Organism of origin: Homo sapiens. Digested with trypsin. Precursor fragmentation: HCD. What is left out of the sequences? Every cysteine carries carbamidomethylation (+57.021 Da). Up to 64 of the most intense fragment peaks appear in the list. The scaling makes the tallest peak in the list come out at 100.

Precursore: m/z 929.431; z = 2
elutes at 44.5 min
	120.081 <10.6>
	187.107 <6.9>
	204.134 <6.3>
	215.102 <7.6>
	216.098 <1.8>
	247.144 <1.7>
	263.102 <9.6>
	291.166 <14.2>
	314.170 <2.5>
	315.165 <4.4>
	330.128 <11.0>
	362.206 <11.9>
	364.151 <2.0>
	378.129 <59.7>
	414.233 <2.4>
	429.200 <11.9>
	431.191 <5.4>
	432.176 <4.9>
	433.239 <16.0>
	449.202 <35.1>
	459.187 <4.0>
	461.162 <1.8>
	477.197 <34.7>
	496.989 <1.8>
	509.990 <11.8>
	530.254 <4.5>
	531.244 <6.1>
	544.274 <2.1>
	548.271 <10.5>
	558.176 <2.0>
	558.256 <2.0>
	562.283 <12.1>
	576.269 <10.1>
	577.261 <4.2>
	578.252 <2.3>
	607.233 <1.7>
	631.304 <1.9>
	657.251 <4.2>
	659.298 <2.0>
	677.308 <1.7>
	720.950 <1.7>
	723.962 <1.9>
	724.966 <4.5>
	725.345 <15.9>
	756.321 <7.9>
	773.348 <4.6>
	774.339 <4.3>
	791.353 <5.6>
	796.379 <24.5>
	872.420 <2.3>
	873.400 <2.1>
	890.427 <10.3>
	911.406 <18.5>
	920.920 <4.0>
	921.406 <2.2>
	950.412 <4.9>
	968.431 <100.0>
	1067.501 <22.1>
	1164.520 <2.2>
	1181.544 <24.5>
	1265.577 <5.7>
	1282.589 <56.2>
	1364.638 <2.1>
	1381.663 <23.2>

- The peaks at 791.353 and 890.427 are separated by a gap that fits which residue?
  They sit 99.074 apart, and that matches valine (V) (residue mass 99.068).

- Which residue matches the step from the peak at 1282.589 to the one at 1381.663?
  Gap of 99.074 observed, consistent with residue mass 99.068 for valine (V).

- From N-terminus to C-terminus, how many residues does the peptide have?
  18 residues in total.

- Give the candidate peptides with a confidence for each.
  FDDVVTNVGN(deam)AYEAASGK
Match probability: 99%

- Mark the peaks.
  120.081 = immonium F; 187.107 = y2-NH3; 204.134 = y2; 215.102 = internal DV; 216.098 = internal TN; 263.102 = b2; 291.166 = y3; 314.170 = internal DVV; 315.165 = internal VTN; 330.128 = internal DDV; 362.206 = y4; 364.151 = internal AYE; 378.129 = b3; 414.233 = internal VVTN; 429.200 = internal DDVV; 433.239 = y5; 449.202 = a4; 459.187 = b4-H2O; 477.197 = b4; 544.274 = y6-H2O; 548.271 = a5; 558.256 = b5-H2O; 562.283 = y6; 576.269 = b5; 659.298 = b6-H2O; 677.308 = b6; 725.345 = y7; 773.348 = b7-H2O; 774.339 = b7-NH3; 791.353 = b7; 796.379 = y8; 872.420 = b8-H2O; 873.400 = b8-NH3; 890.427 = b8; 911.406 = y9; 920.920 = prec-NH3 2+; 950.412 = y10-H2O; 968.431 = y10; 1067.501 = y11; 1164.520 = y12-NH3; 1181.544 = y12; 1265.577 = y13-NH3; 1282.589 = y13; 1364.638 = y14-NH3; 1381.663 = y14

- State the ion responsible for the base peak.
  m/z 968.431 is labelled y10, which refers to the last 10 residues (GNAYEAASGK), charge 1+.

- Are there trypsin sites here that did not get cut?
  None present.